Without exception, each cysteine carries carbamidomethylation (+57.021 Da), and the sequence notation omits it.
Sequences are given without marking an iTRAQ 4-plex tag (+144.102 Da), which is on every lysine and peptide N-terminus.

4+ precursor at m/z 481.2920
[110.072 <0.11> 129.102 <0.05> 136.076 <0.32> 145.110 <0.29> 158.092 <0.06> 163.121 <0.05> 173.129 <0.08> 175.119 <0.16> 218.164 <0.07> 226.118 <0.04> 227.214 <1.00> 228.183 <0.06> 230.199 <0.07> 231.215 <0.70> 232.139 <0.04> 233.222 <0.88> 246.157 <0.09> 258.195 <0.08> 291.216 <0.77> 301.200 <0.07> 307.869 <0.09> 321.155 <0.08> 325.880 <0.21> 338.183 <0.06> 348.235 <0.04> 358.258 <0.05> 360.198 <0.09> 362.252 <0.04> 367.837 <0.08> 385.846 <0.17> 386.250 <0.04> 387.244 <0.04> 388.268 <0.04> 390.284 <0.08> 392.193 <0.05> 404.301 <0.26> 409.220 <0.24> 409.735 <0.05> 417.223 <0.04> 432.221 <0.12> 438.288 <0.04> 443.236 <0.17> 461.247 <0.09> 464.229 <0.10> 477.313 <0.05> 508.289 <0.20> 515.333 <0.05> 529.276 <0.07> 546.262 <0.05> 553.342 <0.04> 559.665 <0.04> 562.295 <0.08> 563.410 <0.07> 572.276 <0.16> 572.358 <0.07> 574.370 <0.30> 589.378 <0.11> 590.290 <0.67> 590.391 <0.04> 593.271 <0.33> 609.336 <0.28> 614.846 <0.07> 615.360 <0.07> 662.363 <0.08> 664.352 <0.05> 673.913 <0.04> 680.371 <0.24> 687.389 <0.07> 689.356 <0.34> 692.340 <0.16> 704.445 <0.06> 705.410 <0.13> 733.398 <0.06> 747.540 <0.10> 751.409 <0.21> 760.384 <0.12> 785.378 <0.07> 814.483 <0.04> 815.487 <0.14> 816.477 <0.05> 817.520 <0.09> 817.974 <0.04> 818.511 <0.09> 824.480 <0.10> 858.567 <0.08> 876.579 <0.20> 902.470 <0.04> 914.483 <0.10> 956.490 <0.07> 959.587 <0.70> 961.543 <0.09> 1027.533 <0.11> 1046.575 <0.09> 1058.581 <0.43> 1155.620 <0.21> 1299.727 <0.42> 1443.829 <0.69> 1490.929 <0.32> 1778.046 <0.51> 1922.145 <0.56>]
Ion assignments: 291.216 is y1 +K; 563.410 is y2 +K; 747.540 is y4 +AL; 876.579 is y5 +E; 1490.929 is y9; 559.665 is y11+++ +AD; 246.157 is b1 +T; 432.221 is b3 +AD; 546.262 is b4 +N; 409.735 is b5++ +K; 1046.575 is b7 +LD; 680.371 is b10++ +EAL; 816.477 is b11++ +K; 858.567 is y5-H2O; 218.164 is a1; 1922.145 is precursor; 145.110 is cleaved tag
Peptide: TADNKLDEALKK, probability 0.90
Modifications: only the fixed ones; Chemical formula: C73[13C]12H148N20[15N]4O25; Calculated mass: 1921.1331 Da; Error: +3.0 ppm; Share of listed intensity explained: 19%; Observed mass: 1921.139 Da

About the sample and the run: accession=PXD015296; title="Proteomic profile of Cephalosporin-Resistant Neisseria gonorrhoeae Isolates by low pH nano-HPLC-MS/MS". The sample material stems from Neisseria gonorrhoeae. Protein cleavage by trypsin. Acquisition instrument: Q Exactive.